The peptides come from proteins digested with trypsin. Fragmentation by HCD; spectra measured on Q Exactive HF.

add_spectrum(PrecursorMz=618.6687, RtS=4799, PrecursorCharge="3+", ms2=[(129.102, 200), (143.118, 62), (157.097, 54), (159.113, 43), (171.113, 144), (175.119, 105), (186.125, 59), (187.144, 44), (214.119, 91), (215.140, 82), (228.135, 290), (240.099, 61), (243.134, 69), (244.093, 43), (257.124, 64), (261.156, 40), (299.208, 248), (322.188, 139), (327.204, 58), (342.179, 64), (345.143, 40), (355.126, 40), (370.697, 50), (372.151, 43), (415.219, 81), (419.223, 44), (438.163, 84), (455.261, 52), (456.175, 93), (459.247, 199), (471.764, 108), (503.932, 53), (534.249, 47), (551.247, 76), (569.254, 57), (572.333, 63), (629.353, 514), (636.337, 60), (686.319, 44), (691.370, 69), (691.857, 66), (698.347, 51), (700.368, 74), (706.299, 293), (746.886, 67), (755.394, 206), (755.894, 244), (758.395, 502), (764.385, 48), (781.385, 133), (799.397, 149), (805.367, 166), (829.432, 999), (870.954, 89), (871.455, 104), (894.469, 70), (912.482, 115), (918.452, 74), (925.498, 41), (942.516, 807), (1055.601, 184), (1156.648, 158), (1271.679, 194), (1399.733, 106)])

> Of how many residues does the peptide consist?
Its length is 17 residues.

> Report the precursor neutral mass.
Computed: 1852.984 Da. Method: (m/z − 1.00728) × 3.

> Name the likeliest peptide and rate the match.
IGGVQQDTILAEGLHFR
Match confidence: 0.99

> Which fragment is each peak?
829.432  y(7)
942.516  y(8)
629.353  y(5)
758.395  y(6)
228.135  b(3)
299.208  a(4)
755.894  y(13)-NH3²⁺
755.394  y(13)-H2O²⁺
129.102  int GV-CO
459.247  y(3)
1271.679  y(11)
1055.601  y(9)
1156.648  y(10)
799.397  b(8)
171.113  b(2)
322.188  y(2)
781.385  b(8)-H2O
912.482  b(9)
471.764  y(8)²⁺
1399.733  y(12)
175.119  y(1)
871.455  y(16)²⁺ 13C
214.119  int GGV
870.954  y(16)²⁺
215.140  int TI
415.219  y(7)²⁺
700.368  y(12)²⁺
894.469  b(9)-H2O
691.370  y(12)-H2O²⁺
691.857  y(12)-NH3²⁺
342.179  int GGVQ
257.124  int QQ
572.333  y(4)
143.118  a(2)
636.337  y(11)²⁺
327.204  b(4)
157.097  int GV
455.261  b(5)
698.347  b(7)
370.697  y(6)-H2O²⁺
187.144  int TI-CO
372.151  int QQD
244.093  int QD
925.498  y(8)-NH3
345.143  int QDT

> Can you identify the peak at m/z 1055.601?
You are looking at y(9) at m/z 1055.601, which corresponds to the last 9 residues (ILAEGLHFR), charge 1+.

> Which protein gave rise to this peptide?
Prohibitin-2 (PHB2, Q99623), residues 55 to 71.

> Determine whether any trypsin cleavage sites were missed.
Missed cleavages: none.